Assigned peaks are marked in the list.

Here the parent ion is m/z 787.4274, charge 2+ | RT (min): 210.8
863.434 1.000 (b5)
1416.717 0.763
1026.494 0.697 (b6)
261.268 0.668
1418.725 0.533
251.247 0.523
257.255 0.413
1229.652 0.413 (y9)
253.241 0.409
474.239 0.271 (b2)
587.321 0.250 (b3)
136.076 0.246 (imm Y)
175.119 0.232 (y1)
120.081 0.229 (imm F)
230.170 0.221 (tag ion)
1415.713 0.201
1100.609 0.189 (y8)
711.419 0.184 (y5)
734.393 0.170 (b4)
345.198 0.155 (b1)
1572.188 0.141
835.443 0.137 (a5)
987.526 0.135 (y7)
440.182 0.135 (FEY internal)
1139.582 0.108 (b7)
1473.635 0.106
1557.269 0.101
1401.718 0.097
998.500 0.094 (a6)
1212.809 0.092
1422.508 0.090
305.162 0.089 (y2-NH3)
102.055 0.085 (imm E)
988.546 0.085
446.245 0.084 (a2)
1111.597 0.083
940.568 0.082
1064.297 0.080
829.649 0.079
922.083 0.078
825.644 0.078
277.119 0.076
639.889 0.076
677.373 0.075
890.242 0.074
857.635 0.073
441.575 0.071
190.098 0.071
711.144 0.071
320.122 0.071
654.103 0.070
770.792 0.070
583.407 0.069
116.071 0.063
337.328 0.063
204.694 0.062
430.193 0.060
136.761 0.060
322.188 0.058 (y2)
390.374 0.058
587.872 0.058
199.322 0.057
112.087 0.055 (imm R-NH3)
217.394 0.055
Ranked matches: {"[+229.1629]-DEIFEYIIFR": "99%"}
Modified residues: a TMT 6/10/11-plex tag on the N-terminus; Chemical formula: C73[13C]4H113N14[15N]O20; Calculated monoisotopic mass: 1572.8391 Da; Precursor error: +0.7 ppm; Share of listed intensity explained: 46%; Source protein: Protein LSM14 (MGAL_10B056198, A0A8B6BXL3); Stretches of unproven order: none

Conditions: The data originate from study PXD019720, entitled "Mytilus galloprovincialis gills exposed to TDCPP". The sample derives from Mytilus galloprovincialis. Recorded for this sample: run type: fraction series; material: gills; mixed conditions: control, solvent control (acetone) and TDCPP 10 µg/L at 7 and 28 days; extract: high pH reversed-phase peptide fraction; fraction: fraction 5. The digest was prepared with trypsin. Analysis was carried out on LTQ Orbitrap Elite.